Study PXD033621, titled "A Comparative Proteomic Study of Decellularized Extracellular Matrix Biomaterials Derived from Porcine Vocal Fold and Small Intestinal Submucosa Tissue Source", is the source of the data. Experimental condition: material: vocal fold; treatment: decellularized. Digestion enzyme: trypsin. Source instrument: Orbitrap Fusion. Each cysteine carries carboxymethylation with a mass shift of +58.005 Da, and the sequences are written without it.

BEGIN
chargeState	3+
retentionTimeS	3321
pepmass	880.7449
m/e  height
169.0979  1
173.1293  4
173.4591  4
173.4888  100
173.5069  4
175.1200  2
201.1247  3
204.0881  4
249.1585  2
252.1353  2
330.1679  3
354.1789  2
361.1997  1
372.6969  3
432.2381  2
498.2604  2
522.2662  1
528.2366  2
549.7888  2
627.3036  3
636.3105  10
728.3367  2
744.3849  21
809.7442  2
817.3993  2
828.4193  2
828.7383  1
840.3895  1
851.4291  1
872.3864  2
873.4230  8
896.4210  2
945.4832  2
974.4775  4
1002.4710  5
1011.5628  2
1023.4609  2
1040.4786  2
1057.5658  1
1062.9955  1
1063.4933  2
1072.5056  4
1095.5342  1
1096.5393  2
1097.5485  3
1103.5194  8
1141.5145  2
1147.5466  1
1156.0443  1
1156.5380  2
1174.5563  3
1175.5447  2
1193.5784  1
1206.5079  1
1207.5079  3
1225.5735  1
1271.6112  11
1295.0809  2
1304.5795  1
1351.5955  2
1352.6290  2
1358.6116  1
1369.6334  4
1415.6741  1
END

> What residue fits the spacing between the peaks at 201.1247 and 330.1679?
Observed difference: 129.0432. Matching residue: glutamate (E). Residue mass: 129.0426.

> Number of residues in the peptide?
25 residues long.

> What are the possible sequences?
SLEPAPQQSSAEGSPATEEPSQAWR, probability 0.99

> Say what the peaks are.
173.1293 a(2), 175.1200 y(1), 201.1247 b(2), 330.1679 b(3), 354.1789 PQQ internal, 361.1997 y(2), 372.6969 y(6)++, 432.2381 y(3), 498.2604 b(5), 528.2366 PATEE internal, 627.3036 y(11)-H2O++, 636.3105 y(11)++, 744.3849 y(6), 851.4291 b(8), 873.4230 y(7), 1002.4710 y(8), 1023.4609 y(19)++, 1062.9955 y(20)-H2O++, 1063.4933 y(20)-NH3++, 1096.5393 b(11), 1097.5485 b(11) M+1, 1103.5194 y(9), 1156.0443 y(22)++, 1156.5380 y(10)-H2O, 1174.5563 y(10), 1225.5735 b(12), 1271.6112 y(11), 1369.6334 b(14), 1415.6741 y(13)

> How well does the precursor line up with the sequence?
Since the calculated m/z is 880.7439, the error works out to +1.1 ppm.